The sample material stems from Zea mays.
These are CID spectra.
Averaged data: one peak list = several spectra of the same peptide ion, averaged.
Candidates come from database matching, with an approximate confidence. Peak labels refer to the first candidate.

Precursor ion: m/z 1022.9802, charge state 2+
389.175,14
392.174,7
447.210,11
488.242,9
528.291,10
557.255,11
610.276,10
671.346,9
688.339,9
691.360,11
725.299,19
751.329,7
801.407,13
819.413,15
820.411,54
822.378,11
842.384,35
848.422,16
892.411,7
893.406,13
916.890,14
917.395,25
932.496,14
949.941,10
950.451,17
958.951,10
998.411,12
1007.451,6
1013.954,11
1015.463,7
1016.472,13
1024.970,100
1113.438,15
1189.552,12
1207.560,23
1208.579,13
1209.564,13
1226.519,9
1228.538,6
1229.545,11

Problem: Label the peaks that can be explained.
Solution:
| m/z | ion |
|---|---|
| 447.210 | y4 |
| 610.276 | y5 |
| 725.299 | y6 |
| 998.411 | y8 |
| 1113.438 | y9 |
| 1226.519 | y10 |
| 916.890 | y15^2 |
| 528.291 | b5 |
| 691.360 | b6 |
| 819.413 | b7 |
| 932.496 | b8 |
| 1207.560 | b10 |
| 801.407 | b7-H2O |
| 1189.552 | b10-H2O |
| 1013.954 | parent-H2O^2 |
| 392.174 | LDY internal |
| 917.395 | y15^2+i |
| 1208.579 | b10+i |
| 1209.564 | b10+2i |

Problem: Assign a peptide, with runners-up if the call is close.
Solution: VLSLDYQLDC[Carbamidomethyl]LDYGNEK
Estimated probability: 0.99

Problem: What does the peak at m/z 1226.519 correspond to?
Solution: That's y10 at m/z 1226.519, in other words the last 10 residues (LDCLDYGNEK), charge 1+.

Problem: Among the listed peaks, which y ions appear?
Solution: y4, y5, y6, y8, y9, y10 and y15.

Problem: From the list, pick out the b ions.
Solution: b5, b6, b7, b8 and b10.